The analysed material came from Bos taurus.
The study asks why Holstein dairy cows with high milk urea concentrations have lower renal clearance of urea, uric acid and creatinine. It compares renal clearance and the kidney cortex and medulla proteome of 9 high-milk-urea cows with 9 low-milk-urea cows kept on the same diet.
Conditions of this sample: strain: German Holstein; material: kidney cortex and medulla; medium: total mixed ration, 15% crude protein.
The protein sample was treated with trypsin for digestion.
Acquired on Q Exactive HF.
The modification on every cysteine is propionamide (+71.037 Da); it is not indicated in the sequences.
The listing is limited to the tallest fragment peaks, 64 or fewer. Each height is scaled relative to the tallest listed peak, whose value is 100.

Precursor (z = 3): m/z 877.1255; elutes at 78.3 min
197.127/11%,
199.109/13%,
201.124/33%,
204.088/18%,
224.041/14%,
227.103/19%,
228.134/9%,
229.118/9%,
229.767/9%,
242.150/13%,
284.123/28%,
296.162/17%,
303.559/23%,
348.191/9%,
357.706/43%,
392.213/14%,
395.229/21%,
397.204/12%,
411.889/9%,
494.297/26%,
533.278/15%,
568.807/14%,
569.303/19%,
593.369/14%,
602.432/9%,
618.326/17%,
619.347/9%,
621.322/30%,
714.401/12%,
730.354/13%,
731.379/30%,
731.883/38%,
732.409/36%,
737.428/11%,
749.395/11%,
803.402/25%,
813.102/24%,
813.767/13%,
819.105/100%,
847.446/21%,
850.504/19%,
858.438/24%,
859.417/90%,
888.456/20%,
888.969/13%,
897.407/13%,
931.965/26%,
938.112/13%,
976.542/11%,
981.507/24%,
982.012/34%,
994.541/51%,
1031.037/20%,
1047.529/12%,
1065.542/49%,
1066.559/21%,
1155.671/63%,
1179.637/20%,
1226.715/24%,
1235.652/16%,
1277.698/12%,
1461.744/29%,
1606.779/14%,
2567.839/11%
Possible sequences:
* SSPPTVVVSGIGSPEGIAFDW[Oxidation]INKR | less likely, 35%
Assignments: int GIG = 228.134; int GIA = 242.150; int PEG = 284.123; int PPT = 296.162; int PPTV = 395.229; int PPTVV = 494.297; y8^2+ = 533.278; b6 = 569.303; int PPTVVV = 593.369; y10^2+ = 618.326; y12^2+ = 731.379; y12^2+ isotope = 731.883; y5 = 732.409; y14^2+ = 803.402; y23^3+ = 819.105; y6 = 847.446; y16^2+ = 888.456; y17^2+ = 931.965; y18^2+ = 981.507; y18^2+ isotope = 982.012; y19^2+ = 1031.037; y8-18 = 1047.529; y8 = 1065.542; y22^2+ = 1179.637; y10 = 1235.652; y12 = 1461.744